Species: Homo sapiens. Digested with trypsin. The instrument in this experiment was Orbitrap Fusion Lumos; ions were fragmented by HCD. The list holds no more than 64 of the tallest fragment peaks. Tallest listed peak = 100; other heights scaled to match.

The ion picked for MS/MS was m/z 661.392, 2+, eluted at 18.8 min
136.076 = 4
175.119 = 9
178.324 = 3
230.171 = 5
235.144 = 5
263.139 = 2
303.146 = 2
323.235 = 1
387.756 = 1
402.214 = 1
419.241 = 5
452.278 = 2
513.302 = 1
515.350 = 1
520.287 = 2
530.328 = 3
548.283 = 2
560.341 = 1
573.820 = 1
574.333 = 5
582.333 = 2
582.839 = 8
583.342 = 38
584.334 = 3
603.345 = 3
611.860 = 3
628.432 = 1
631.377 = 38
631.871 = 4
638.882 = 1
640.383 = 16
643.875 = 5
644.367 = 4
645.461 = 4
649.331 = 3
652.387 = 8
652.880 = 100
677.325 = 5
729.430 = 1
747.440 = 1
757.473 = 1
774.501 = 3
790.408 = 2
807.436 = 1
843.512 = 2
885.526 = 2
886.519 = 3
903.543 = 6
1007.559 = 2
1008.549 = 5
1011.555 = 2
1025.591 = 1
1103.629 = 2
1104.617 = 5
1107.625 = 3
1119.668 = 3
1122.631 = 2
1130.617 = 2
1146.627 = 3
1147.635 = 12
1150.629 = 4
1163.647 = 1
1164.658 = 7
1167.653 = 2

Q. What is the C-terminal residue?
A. R, that is, arginine.

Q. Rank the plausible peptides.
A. VYREELK(tmt)R (0.99)

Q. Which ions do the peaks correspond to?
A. 652.88 is precursor-NH3^2+, 175.12 is y1, 652.39 is precursor-H2O^2+, 903.54 is y5, 677.33 is b5, 235.14 is a2, 230.17 is tag ion, 574.33 is b7^2+, 419.24 is b3, 645.46 is y3, 136.08 is imm Y, 886.52 is y5-NH3, 774.50 is y4, 611.86 is y7^2+, 530.33 is y6^2+, 603.35 is y7-NH3^2+, 649.33 is a5, 548.28 is b4, 790.41 is b6, 520.29 is a4, 263.14 is b2, 452.28 is y5^2+, 515.35 is y2-NH3, 387.76 is y4^2+, 757.47 is y4-NH3, 628.43 is y3-NH3, 402.21 is b3-NH3

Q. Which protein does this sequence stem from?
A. Annexin A1 (ANXA1, P04083), residues 155 to 162.

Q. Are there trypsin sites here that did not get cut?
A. Uncut after R3 and K7; total 2.

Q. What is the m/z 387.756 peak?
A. Assignment for m/z 387.756: y4^2+, i.e. the last 4 residues (ELKR), charge 2+.

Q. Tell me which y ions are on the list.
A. y1, y3, y4, y5, y6 and y7.